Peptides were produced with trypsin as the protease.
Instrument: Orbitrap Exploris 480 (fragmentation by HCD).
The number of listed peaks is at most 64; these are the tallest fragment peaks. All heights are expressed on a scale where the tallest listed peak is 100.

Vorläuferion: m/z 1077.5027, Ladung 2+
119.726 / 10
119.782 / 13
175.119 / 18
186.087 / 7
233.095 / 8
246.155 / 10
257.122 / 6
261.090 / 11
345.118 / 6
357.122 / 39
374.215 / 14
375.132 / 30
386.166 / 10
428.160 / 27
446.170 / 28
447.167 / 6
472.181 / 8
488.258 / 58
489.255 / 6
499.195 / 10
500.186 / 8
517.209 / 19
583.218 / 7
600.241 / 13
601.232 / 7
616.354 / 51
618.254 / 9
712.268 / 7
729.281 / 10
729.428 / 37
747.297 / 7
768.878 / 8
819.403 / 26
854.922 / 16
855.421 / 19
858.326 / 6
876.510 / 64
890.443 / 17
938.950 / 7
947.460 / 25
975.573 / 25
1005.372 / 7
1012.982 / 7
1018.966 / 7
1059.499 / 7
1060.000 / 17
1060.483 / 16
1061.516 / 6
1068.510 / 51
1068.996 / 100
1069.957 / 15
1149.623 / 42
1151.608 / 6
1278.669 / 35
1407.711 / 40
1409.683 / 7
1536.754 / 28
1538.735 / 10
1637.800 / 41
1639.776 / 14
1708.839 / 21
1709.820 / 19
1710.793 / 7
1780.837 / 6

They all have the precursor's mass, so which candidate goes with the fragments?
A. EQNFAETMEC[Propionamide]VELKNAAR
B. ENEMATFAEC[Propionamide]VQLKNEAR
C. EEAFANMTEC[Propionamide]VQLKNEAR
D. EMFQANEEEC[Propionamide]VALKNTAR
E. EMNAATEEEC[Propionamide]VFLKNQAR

Choice E, EMNAATEEEC[Propionamide]VFLKNQAR. b and y ions with a match: 3 for A, 3 for B, 3 for C, 5 for D and 27 for E.

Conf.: highly likely
Annotated peaks: y1+ = 175.12 | internal NA = 186.09 | a2+ = 233.10 | y2+ = 246.16 | internal NAA = 257.12 | b2+ = 261.09 | b3-H2O+ = 357.12 | y3+ = 374.22 | b3+ = 375.13 | b4-H2O+ = 428.16 | b4+ = 446.17 | y4+ = 488.26 | b5-H2O+ = 499.20 | b5-NH3+ = 500.19 | b5+ = 517.21 | b6-H2O+ = 600.24 | b6-NH3+ = 601.23 | y5+ = 616.35 | b6+ = 618.25 | b7-H2O+ = 729.28 | y6+ = 729.43 | b7+ = 747.30 | y12++ = 768.88 | y13++ = 819.40 | y14++ = 854.92 | y14++ M+1 = 855.42 | b8-H2O+ = 858.33 | y7+ = 876.51 | y15++ = 890.44 | y16-NH3++ = 938.95 | y16++ = 947.46 | y8+ = 975.57 | b9+ = 1005.37 | y17++ = 1012.98 | precursor-H2O++ = 1068.51 | precursor-NH3++ = 1069.00 | y9+ = 1149.62 | y10+ = 1278.67 | y11+ = 1407.71 | y12+ = 1536.75 | y13+ = 1637.80 | y14+ = 1708.84